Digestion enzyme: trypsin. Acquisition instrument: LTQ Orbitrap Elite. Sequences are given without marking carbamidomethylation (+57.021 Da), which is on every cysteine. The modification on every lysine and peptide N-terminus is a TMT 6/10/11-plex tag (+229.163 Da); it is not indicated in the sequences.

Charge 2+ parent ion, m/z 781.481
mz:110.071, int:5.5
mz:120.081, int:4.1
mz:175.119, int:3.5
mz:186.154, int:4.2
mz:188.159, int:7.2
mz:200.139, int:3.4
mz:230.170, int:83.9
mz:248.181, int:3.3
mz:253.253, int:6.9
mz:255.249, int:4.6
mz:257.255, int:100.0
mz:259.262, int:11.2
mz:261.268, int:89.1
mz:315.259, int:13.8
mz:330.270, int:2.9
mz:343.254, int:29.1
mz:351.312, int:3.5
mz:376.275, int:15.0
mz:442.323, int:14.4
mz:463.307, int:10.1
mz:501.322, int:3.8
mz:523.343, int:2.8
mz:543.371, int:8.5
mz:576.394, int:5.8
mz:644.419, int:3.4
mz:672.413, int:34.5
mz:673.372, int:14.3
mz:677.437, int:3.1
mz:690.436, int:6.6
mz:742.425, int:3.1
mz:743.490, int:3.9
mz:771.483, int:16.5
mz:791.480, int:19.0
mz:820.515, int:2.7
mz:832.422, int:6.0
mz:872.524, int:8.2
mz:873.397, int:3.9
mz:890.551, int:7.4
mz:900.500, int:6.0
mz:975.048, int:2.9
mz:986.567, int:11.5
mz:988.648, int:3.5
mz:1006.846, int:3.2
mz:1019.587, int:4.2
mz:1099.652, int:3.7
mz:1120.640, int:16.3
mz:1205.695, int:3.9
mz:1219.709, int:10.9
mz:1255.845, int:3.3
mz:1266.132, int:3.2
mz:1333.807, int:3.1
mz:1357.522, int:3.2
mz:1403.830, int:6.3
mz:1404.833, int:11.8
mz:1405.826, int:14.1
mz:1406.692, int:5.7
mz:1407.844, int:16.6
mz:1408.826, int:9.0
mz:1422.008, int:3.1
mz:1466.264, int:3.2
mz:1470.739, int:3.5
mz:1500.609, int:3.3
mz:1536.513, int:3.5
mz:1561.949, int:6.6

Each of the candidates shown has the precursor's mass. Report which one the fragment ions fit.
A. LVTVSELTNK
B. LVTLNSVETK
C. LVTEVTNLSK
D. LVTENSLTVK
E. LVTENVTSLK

C.

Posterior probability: 99%
Peak assignments: 230.170 is whole tag, 315.259 is a1, 343.254 is b1, 376.275 is y1, 442.323 is b2, 463.307 is y2, 543.371 is b3, 576.394 is y3, 644.419 is a4, 672.413 is b4, 690.436 is y4, 743.490 is a5, 771.483 is b5, 791.480 is y5, 872.524 is b6, 890.551 is y6, 986.567 is b7, 1019.587 is y7, 1099.652 is b8, 1120.640 is y8, 1219.709 is y9, 1561.949 is prec